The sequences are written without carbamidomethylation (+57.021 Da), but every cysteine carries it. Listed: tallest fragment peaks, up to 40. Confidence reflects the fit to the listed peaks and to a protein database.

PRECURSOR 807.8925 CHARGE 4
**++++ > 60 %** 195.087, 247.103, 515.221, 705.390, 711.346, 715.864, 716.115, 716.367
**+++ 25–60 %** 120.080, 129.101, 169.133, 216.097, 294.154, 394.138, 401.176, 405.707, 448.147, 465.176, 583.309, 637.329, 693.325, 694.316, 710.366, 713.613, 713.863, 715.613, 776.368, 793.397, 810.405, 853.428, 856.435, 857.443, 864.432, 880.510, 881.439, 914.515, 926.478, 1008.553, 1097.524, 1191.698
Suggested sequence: NTNANPVVATDPVAAKPDNLANFSNEVAM(ox)NN (confidence 0.90)
Modified residues: oxidation on M29 | Calculated monoisotopic mass: 3227.5153 Da | Error: +7.9 ppm | Intensity explained: 40% | Bond coverage: 10 of 30 | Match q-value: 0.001 | Source protein: SWI/SNF global transcription activator complex subunit SWP82 (SWP82, P43554) | Protein positions: 593-623 | Protein's organism: Saccharomyces cerevisiae
Identified fragments:
- y2, 247.103
- y3, 394.138
- y4, 465.176
- b2, 216.097
- b4, 401.176
- b5, 515.221
- b7, 711.346
- b8, 810.405
- b9, 881.439
- b11, 1097.524
- y4-NH3, 448.147
- b7-H2O, 693.325
- b7-NH3, 694.316
- b9-NH3, 864.432
- int(PVVATD), 583.309
- Imm-F, 120.080

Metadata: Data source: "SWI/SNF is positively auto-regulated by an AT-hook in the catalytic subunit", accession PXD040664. Source organism: Saccharomyces cerevisiae. The study examines how the AT-hook in the catalytic subunit Snf2 regulates yeast SWI/SNF chromatin remodeling activity. Here, purified yeast SWI/SNF bound to nucleosomes was chemically crosslinked and analysed by crosslinking mass spectrometry to map contacts of the AT-hook with the SnAC and ATPase domains and with histones. The sample: material: purified SWI/SNF complex bound to nucleosomes; treatment: BS3 crosslinking; dose: 115 uM BS3; time: 2 h crosslinking. Peptides were produced with trypsin as the protease. The instrument was LTQ Orbitrap Elite, and the fragmentation method was HCD.